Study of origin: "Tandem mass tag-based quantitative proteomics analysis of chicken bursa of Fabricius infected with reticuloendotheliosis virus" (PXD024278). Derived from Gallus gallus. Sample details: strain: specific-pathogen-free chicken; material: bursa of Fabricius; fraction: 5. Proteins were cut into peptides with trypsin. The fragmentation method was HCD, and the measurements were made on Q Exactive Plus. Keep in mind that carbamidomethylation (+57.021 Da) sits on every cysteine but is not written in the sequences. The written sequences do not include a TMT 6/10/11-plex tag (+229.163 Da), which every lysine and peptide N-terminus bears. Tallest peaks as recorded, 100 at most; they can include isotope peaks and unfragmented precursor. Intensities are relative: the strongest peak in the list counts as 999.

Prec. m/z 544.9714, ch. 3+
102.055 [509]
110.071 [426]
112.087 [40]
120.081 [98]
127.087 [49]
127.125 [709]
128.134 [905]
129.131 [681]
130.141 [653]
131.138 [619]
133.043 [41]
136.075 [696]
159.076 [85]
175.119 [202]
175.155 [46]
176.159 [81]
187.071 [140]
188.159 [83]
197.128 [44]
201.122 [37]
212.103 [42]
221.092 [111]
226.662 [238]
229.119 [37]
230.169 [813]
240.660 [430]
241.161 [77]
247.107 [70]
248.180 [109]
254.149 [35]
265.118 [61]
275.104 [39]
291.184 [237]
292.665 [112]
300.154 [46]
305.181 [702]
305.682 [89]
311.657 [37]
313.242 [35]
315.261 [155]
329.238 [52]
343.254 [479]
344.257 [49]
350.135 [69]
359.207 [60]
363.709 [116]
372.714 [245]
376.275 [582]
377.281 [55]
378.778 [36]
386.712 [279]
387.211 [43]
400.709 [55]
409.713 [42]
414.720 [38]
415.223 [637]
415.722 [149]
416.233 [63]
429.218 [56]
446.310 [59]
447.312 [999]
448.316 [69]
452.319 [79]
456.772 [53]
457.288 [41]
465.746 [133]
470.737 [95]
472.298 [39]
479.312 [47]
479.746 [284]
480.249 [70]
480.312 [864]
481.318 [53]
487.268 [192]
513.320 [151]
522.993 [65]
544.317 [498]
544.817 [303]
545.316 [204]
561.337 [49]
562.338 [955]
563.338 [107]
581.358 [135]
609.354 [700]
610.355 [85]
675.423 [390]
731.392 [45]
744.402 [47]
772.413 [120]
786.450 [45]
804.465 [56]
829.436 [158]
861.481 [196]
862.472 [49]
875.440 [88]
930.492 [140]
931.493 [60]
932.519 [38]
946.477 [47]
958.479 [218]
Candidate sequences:
* IHEYGELDAK: 0.99
Mods: only the fixed ones
Error: -0.1 ppm
Intensity explained: 78%
Cleavages seen: 9 of 9
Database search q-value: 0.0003
Precursor neutral mass: 1631.892 Da
Matched peaks: [(376.28, "y1 +K"), (447.31, "y2 +A"), (562.34, "y3 +D"), (675.42, "y4 +L"), (804.47, "y5 +E"), (861.48, "y6 +G"), (343.25, "b1 +I"), (480.31, "b2 +H"), (240.66, "b2++"), (609.35, "b3 +E"), (305.18, "b3++"), (772.41, "b4 +Y"), (386.71, "b4++"), (829.44, "b5 +G"), (415.22, "b5++"), (958.48, "b6 +E"), (479.75, "b6++"), (786.45, "y5-H2O"), (470.74, "b6-H2O++"), (315.26, "a1"), (452.32, "a2"), (581.36, "a3"), (930.49, "a6"), (159.08, "int GE-CO"), (187.07, "int GE"), (201.12, "int LD-CO"), (221.09, "int YG"), (229.12, "int LD"), (300.15, "int GEL"), (350.14, "int EYG"), (102.06, "imm. E"), (110.07, "imm. H"), (136.08, "imm. Y"), (230.17, "tag ion"), (127.13, "tag reporter"), (128.13, "tag reporter"), (129.13, "tag reporter"), (130.14, "tag reporter"), (131.14, "tag reporter"), (241.16, "b2++ isotope"), (305.68, "b3++ isotope"), (344.26, "b1 isotope"), (377.28, "y1 isotope"), (387.21, "b4++ isotope"), (415.72, "b5++ isotope"), (448.32, "y2 isotope"), (480.25, "b6++ isotope"), (481.32, "b2 isotope"), (563.34, "y3 isotope"), (610.36, "b3 isotope"), (931.49, "a6 isotope")]